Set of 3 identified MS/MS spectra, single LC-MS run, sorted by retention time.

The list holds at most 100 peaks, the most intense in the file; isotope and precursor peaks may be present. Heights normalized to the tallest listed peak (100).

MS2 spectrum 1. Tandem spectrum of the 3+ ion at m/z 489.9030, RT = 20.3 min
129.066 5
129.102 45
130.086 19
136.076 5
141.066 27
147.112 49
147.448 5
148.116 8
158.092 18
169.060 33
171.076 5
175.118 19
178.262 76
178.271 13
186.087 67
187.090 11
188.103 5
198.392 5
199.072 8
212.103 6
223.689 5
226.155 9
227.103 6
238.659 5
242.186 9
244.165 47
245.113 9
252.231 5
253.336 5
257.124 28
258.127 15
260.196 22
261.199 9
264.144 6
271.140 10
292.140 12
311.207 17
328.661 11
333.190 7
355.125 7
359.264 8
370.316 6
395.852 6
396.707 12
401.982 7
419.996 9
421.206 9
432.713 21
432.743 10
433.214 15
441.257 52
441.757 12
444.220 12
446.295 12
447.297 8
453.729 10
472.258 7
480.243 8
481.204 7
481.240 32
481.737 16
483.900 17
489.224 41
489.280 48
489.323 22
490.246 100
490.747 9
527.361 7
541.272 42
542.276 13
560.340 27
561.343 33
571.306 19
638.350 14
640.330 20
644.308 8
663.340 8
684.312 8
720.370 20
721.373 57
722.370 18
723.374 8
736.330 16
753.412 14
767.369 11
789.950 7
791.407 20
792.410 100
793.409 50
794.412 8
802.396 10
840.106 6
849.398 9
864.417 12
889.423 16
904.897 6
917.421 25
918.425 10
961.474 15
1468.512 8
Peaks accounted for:
  158.092 y1-NH3
  175.118 y1
  188.103 a2
  199.072 b2-NH3
  245.113 b5-H2O++
  271.140 y5++
  432.713 y8++
  433.214 y8++ isotope
  444.220 y4
  481.240 y9++
  481.737 y9++ isotope
  483.900 parent-H2O+++
  541.272 y5
  542.276 y5 isotope
  684.312 b7-NH3
  767.369 y7
  864.417 y8
  961.474 y9
Peptide: QSPGHPPPEPGPDR (90%)
Matched intensity: 15%; Precursor neutral mass: 1466.687 Da
Likely also present: ANAC[Carbamidomethyl]NSVIK (2+), giving y1 147.112, b2 186.087, b3 257.124, y2 260.196, y3 359.264, y4 446.295, y5 560.340, y6 720.370, y7 791.407

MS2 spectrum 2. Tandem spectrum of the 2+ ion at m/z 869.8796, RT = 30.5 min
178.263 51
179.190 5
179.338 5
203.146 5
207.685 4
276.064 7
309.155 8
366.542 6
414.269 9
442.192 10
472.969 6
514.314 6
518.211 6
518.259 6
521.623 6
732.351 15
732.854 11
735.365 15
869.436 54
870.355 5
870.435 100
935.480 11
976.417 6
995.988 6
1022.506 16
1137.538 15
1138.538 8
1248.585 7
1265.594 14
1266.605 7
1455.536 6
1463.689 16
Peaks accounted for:
  276.064 b2
  442.192 internal-PTQD
  732.351 y13++
  732.854 y13++ isotope
  735.365 y6
  935.480 y8
  1022.506 y9
  1137.538 y10
  1138.538 y10 isotope
  1248.585 y11-NH3
  1265.594 y11
  1266.605 y11 isotope
  1463.689 y13
Peptide: DC[Carbamidomethyl]PTQDSSITTQTER (90%)
Matched intensity: 34%; Precursor neutral mass: 1737.745 Da

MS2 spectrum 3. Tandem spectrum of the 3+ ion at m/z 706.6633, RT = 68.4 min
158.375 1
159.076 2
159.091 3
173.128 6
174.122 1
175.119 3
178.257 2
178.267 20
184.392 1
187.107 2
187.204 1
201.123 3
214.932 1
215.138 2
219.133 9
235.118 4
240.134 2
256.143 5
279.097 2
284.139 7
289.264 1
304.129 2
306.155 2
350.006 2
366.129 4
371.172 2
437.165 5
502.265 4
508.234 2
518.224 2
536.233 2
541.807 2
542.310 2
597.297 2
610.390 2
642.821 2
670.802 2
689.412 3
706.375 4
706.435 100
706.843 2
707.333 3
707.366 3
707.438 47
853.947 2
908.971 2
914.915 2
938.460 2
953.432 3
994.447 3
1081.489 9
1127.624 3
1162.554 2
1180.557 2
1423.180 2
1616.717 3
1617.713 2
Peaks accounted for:
  159.076 b2
  159.091 immonium W
  201.123 y2-H2O
  219.133 y2
  304.129 b3-H2O
  366.129 internal-SYD
  371.172 internal-PWS
  437.165 b4
  502.265 y4
  518.224 b5-H2O
  536.233 b5
  1616.717 b15
  1617.713 b15 isotope
Peptide: ASYDVSDSGQLEHVQPWSI (90%)
Matched intensity: 14%; Precursor neutral mass: 2116.968 Da

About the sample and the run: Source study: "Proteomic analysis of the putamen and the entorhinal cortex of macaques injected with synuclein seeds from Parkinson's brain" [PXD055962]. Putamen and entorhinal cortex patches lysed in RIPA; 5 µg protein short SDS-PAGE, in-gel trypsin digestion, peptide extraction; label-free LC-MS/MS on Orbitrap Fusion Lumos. The sample: organism: Papio (baboon). The proteins were cleaved with trypsin. Instrument used: Orbitrap Fusion Lumos. Fragmentation used: HCD.